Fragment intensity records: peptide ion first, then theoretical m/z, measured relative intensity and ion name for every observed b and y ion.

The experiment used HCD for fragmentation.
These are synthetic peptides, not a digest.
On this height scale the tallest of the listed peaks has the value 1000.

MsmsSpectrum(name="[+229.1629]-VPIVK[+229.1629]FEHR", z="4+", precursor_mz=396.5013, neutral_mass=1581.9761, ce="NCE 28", data=[
    (156.593, 20, "y2++"),
    (175.119, 110, "y1+"),
    (294.648, 80, "y4++"),
    (312.178, 270, "y2+"),
    (315.854, 20, "y5+++"),
    (329.239, 870, "b1+"),
    (348.877, 30, "y6+++"),
    (418.922, 10, "y8+++"),
    (426.291, 60, "b2+"),
    (441.220, 100, "y3+"),
    (473.277, 1000, "y5++"),
    (498.355, 310, "b5++"),
    (522.811, 740, "y6++"),
    (539.375, 620, "b3+"),
    (571.889, 30, "b6++"),
    (579.353, 60, "y7++"),
    (588.289, 210, "y4+"),
    (636.410, 10, "b7++")
])

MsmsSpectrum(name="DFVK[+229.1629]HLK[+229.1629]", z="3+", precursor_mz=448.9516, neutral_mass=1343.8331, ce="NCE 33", data=[
    (263.103, 260, "b2+"),
    (313.713, 190, "y3++"),
    (360.218, 50, "b4++"),
    (376.276, 1000, "y1+"),
    (428.748, 90, "b5++"),
    (489.360, 630, "y2+"),
    (492.342, 430, "y4++"),
    (541.876, 100, "y5++"),
    (626.419, 240, "y3+"),
    (719.429, 270, "b4+")
])

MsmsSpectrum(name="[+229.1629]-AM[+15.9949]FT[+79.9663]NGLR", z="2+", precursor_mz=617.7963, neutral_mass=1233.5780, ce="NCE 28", data=[
    (175.119, 610, "y1+"),
    (288.203, 130, "y2+"),
    (301.207, 180, "b1+"),
    (345.224, 1000, "y3+"),
    (448.243, 80, "b2+"),
    (459.267, 650, "y4+"),
    (595.311, 100, "b3+"),
    (890.368, 40, "b5+"),
    (947.390, 40, "b6+"),
    (1060.474, 70, "b7+")
])

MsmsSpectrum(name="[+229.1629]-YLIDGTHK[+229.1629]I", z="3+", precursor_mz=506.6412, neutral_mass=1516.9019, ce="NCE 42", data=[
    (132.102, 20, "y1+"),
    (313.713, 360, "y3++"),
    (364.237, 50, "y4++"),
    (392.748, 60, "y5++"),
    (393.234, 740, "b1+"),
    (450.261, 30, "y6++"),
    (489.360, 1000, "y2+"),
    (506.318, 960, "b2+"),
    (506.803, 20, "y7++"),
    (515.282, 20, "b7++"),
    (619.402, 290, "b3+"),
    (626.419, 220, "y3+"),
    (727.466, 20, "y4+"),
    (734.429, 480, "b4+"),
    (784.488, 50, "y5+"),
    (791.450, 290, "b5+"),
    (892.498, 180, "b6+"),
    (899.515, 50, "y6+"),
    (1012.599, 10, "y7+")
])

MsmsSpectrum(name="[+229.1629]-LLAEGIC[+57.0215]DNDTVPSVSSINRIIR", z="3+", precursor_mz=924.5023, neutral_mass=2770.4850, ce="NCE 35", data=[
    (175.119, 640, "y1+"),
    (343.254, 700, "b1+"),
    (401.287, 70, "y3+"),
    (456.338, 340, "b2+"),
    (527.375, 250, "b3+"),
    (529.327, 120, "y9++"),
    (621.370, 750, "y11++"),
    (656.418, 430, "b4+"),
    (670.904, 120, "y12++"),
    (713.440, 630, "b5+"),
    (721.428, 1000, "y13++"),
    (778.941, 100, "y14++"),
    (826.524, 790, "b6+"),
    (835.963, 820, "y15++"),
    (973.492, 110, "y17++"),
    (986.554, 240, "b7+"),
    (1058.544, 320, "y19++"),
    (1101.581, 460, "b8+"),
    (1123.066, 150, "y20++"),
    (1158.584, 310, "y21++"),
    (1215.126, 330, "y22++"),
    (1215.624, 510, "b9+"),
    (1241.732, 500, "y11+"),
    (1330.651, 370, "b10+"),
    (1431.699, 120, "b11+"),
    (1441.849, 140, "y13+"),
    (1530.767, 90, "b12+")
])

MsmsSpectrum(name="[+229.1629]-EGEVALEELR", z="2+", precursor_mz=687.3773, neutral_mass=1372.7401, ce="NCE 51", data=[
    (175.119, 670, "y1+"),
    (288.203, 330, "y2+"),
    (359.213, 210, "b1+"),
    (416.234, 170, "b2+"),
    (417.246, 70, "y3+"),
    (545.277, 1000, "b3+"),
    (546.288, 140, "y4+"),
    (644.345, 460, "b4+"),
    (659.372, 10, "y5+"),
    (715.382, 310, "b5+"),
    (730.409, 20, "y6+"),
    (828.466, 30, "b6+"),
    (829.478, 20, "y7+")
])

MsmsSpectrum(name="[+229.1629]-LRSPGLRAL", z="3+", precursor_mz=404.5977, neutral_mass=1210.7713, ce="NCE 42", data=[
    (132.102, 330, "y1+"),
    (203.139, 110, "y2+"),
    (250.181, 900, "b2++"),
    (293.697, 150, "b3++"),
    (313.703, 110, "y6++"),
    (343.254, 440, "b1+"),
    (359.240, 130, "y3+"),
    (370.734, 650, "b5++"),
    (427.276, 180, "b6++"),
    (435.269, 210, "y8++"),
    (499.355, 50, "b2+"),
    (529.346, 1000, "y5+"),
    (626.398, 650, "y6+"),
    (713.430, 270, "y7+"),
    (740.462, 100, "b5+")
])

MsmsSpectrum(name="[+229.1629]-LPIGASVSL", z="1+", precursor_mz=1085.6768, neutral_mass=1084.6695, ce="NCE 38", data=[
    (219.134, 40, "y2+"),
    (343.254, 1000, "b1+"),
    (440.307, 190, "b2+"),
    (553.391, 160, "b3+"),
    (610.413, 200, "b4+"),
    (681.450, 160, "b5+"),
    (743.430, 70, "y8+"),
    (768.482, 190, "b6+"),
    (867.550, 40, "b7+"),
    (954.582, 20, "b8+")
])

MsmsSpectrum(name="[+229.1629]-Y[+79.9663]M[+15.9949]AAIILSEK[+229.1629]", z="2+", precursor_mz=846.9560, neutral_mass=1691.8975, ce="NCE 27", data=[
    (376.276, 1000, "y1+"),
    (473.200, 340, "b1+"),
    (505.318, 260, "y2+"),
    (592.350, 910, "y3+"),
    (620.235, 200, "b2+"),
    (691.272, 240, "b3+"),
    (705.434, 740, "y4+"),
    (762.310, 350, "b4+"),
    (818.518, 780, "y5+"),
    (875.394, 690, "b5+"),
    (931.603, 290, "y6+"),
    (988.478, 450, "b6+"),
    (1002.640, 210, "y7+"),
    (1073.677, 130, "y8+"),
    (1101.562, 420, "b7+"),
    (1317.636, 170, "b9+")
])

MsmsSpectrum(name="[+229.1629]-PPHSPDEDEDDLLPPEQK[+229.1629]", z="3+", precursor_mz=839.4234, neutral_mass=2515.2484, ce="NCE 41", data=[
    (281.171, 80, "b3++"),
    (324.687, 170, "b4++"),
    (327.223, 60, "b1+"),
    (365.718, 530, "y4++"),
    (373.213, 50, "b5++"),
    (376.276, 440, "y1+"),
    (414.245, 680, "y5++"),
    (430.727, 230, "b6++"),
    (495.248, 180, "b7++"),
    (504.334, 530, "y2+"),
    (552.762, 400, "b8++"),
    (561.335, 700, "b3+"),
    (617.283, 130, "b9++"),
    (633.377, 470, "y3+"),
    (648.367, 800, "b4+"),
    (674.796, 180, "b10++"),
    (730.430, 820, "y4+"),
    (732.310, 490, "b11++"),
    (827.482, 1000, "y5+"),
    (860.446, 140, "b6+"),
    (989.489, 50, "b7+"),
    (1104.516, 80, "b8+"),
    (1463.612, 100, "b11+")
])

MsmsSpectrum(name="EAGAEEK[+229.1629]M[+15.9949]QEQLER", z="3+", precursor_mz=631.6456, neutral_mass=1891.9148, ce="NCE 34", data=[
    (175.119, 528, "y1+"),
    (201.087, 222, "b2+"),
    (258.108, 361, "b3+"),
    (304.162, 222, "y2+"),
    (329.146, 111, "b4+"),
    (417.246, 306, "y3+"),
    (458.188, 56, "b5+"),
    (475.224, 111, "y7++"),
    (545.304, 583, "y4+"),
    (610.295, 278, "b9++"),
    (653.853, 750, "y8++"),
    (674.347, 722, "y5+"),
    (718.374, 861, "y9++"),
    (782.896, 694, "y10++"),
    (802.405, 444, "y6+"),
    (818.414, 194, "y11++"),
    (846.925, 1000, "y12++"),
    (882.443, 111, "y13++"),
    (949.441, 222, "y7+")
])

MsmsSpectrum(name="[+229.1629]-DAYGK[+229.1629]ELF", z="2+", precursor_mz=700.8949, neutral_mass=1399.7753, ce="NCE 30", data=[
    (166.086, 20, "y1+"),
    (345.197, 570, "b1+"),
    (416.234, 250, "b2+"),
    (497.292, 210, "b5++"),
    (561.813, 1000, "b6++"),
    (579.298, 170, "b3+"),
    (618.355, 1000, "b7++"),
    (636.319, 50, "b4+"),
    (765.471, 30, "y4+"),
    (822.492, 110, "y5+"),
    (985.556, 90, "y6+"),
    (1056.593, 160, "y7+")
])

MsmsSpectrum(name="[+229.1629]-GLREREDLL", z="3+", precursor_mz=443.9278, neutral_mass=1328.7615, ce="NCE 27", data=[
    (132.102, 1000, "y1+"),
    (278.692, 333, "b3++"),
    (343.213, 167, "b4++"),
    (522.296, 167, "y8++"),
    (543.299, 333, "b7++")
])

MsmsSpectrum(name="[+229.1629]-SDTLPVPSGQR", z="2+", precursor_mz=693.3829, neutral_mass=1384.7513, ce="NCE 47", data=[
    (175.119, 570, "y1+"),
    (303.178, 50, "y2+"),
    (317.202, 180, "b1+"),
    (360.199, 70, "y3+"),
    (432.229, 1000, "b2+"),
    (447.231, 40, "y4+"),
    (533.277, 800, "b3+"),
    (544.284, 300, "y5+"),
    (643.352, 30, "y6+"),
    (646.361, 600, "b4+"),
    (740.405, 240, "y7+"),
    (743.414, 170, "b5+"),
    (842.482, 60, "b6+"),
    (853.489, 60, "y8+"),
    (954.537, 150, "y9+")
])